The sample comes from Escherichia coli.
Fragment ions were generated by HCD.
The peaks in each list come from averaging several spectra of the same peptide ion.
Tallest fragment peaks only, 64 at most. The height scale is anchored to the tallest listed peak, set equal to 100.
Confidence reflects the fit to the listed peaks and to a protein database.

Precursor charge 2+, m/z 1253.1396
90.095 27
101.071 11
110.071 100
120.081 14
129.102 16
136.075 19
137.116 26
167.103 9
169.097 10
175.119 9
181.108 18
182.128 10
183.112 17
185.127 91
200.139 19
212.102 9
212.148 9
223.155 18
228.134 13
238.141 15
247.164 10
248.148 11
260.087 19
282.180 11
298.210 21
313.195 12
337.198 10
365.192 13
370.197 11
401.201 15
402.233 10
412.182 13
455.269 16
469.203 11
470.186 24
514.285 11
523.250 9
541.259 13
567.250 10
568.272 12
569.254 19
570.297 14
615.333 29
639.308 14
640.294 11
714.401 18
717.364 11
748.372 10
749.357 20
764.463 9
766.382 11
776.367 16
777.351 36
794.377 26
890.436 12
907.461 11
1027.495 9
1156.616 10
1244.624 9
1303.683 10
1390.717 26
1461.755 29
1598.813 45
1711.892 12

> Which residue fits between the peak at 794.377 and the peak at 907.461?
The gap amounts to 113.084; the matching residue is leucine or isoleucine (L/I) at residue mass 113.084.

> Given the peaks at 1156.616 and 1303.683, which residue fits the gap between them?
The separation is 147.067, consistent with phenylalanine (F) at residue mass 147.068.

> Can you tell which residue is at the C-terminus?
Residue: arginine (R).

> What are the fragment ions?
mz,ion
185.127,y1 +R[Label:13C(6)15N(4)]
401.201,y3 +TD
514.285,y4 +I
615.333,y5 +T
714.401,y6 +V
1156.616,y10
1303.683,y11 +F
1390.717,y12 +S
1461.755,y13 +A
1598.813,y14 +H
1711.892,y15 +I
228.134,b2 +QV
794.377,b8
907.461,b9 +I
412.182,b4-H2O
469.203,b5-H2O
470.186,b5-NH3
568.272,b6-H2O
569.254,b6-NH3
639.308,b7-H2O
640.294,b7-NH3
776.367,b8-H2O
777.351,b8-NH3
890.436,b9-NH3
1027.495,b10-NH3
101.071,a1
200.139,a2
766.382,a8
1244.624,p-NH3^2+
260.087,int(SDG)
365.192,int(GVAH)
110.071,immonium H
120.081,immonium F

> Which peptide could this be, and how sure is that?
QVSDGVAHIHASFNNTIVTITDR[Label:13C(6)15N(4)] 99%

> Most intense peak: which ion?
m/z 110.071: immonium H, the immonium ion of histidine.

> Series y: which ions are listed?
y1, y3, y4, y5, y6, y10, y11, y12, y13, y14 and y15.